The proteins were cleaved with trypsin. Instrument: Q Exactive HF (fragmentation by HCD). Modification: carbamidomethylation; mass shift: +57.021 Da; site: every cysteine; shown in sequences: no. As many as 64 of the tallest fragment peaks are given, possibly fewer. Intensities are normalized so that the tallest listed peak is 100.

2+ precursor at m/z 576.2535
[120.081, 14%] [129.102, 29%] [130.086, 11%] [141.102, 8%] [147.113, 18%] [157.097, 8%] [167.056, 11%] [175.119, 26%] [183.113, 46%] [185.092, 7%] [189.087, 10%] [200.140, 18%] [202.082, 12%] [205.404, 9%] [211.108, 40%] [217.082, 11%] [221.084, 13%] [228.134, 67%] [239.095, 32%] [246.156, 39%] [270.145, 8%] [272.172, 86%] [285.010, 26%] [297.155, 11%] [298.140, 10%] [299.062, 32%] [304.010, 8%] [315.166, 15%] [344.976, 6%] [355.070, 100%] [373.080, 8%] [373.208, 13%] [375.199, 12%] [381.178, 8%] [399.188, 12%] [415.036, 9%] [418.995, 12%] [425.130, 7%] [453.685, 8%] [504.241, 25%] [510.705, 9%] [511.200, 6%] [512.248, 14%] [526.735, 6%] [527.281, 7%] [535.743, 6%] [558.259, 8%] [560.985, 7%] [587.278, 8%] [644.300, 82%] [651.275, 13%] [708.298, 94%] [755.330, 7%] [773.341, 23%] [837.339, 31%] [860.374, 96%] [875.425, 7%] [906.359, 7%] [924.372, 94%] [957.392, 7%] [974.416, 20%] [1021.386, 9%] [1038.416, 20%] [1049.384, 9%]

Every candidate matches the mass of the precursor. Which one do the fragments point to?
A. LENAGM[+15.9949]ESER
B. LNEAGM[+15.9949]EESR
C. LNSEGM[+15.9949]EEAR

Answer C: LNSEGM[+15.9949]EEAR. Matched b and y ion counts: 2 for A, 4 for B and 12 for C.

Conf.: 0.99
Explained peaks:
ion	m/z
y1	175.119
a2	200.140
b2-NH3	211.108
b2	228.134
y2	246.156
b3-H2O	297.155
b3-NH3	298.140
b3	315.166
y3	375.199
y8-H2O 2+	453.685
y4	504.241
y9-H2O 2+	510.705
y9-NH3 2+	511.200
y5-CH4SO	587.278
y6-CH4SO	644.300
y5	651.275
y6	708.298
y7-CH4SO	773.341
y7	837.339
y8-CH4SO	860.374
b8	906.359
y8	924.372
y9-CH4SO	974.416
y9-NH3	1021.386
y9	1038.416